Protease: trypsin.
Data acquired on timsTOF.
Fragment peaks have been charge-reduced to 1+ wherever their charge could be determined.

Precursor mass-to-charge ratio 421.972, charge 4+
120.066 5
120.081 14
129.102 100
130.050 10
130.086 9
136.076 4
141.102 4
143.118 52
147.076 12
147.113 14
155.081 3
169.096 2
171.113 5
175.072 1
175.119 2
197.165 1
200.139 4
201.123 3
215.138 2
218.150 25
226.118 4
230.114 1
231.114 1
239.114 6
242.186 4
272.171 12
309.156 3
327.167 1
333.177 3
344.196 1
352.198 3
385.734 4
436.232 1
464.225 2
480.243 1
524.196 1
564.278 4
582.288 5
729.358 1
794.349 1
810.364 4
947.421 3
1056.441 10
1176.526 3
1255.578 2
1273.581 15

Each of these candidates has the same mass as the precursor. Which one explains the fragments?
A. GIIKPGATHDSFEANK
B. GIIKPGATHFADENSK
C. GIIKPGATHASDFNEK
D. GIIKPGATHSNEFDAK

(D)
The b and y ion matches total 6 for A, 6 for B, 6 for C and 9 for D.

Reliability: confident, 99%
Fragment annotation: 147.113 = y1, 218.150 = y2, 333.177 = y3, 480.243 = y4, 810.364 = y7, 947.421 = y8, 1176.526 = y11, 1273.581 = y12, 171.113 = b2, 129.102 = y1-H2O, 130.086 = y1-NH3, 200.139 = y2-H2O, 201.123 = y2-NH3, 1255.578 = y12-H2O, 143.118 = a2, 155.081 = int(PG), 226.118 = int(PGA), 230.114 = int(GAT), 239.114 = int(TH), 242.186 = int(IK), 327.167 = int(PGAT), 464.225 = int(PGATH), 120.081 = imm F